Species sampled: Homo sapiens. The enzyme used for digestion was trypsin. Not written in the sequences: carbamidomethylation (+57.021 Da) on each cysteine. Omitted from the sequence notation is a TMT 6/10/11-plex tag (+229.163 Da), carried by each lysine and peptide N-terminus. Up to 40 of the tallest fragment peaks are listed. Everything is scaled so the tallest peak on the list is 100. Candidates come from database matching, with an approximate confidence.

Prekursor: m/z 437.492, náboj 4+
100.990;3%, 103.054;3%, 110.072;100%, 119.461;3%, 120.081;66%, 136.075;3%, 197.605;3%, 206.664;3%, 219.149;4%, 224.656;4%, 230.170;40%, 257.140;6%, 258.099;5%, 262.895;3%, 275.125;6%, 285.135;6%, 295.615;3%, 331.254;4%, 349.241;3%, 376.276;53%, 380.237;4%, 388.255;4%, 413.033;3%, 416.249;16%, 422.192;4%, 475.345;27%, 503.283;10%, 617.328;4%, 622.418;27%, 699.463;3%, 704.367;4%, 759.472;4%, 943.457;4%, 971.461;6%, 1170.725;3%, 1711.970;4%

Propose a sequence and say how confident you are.
WSNSFHHFVK, probability 99%

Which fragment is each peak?
376.276: y1 | 475.345: y2 | 622.418: y3 | 759.472: y4 | 380.237: y4++ | 416.249: b1 | 503.283: b2 | 617.328: b3 | 971.461: b6-NH3 | 388.255: a1 | 257.140: internal FH-CO | 275.125: internal HH | 285.135: internal FH | 422.192: internal FHH | 110.072: H immonium | 120.081: F immonium | 230.170: intact tag

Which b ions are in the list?
b1, b2 and b3.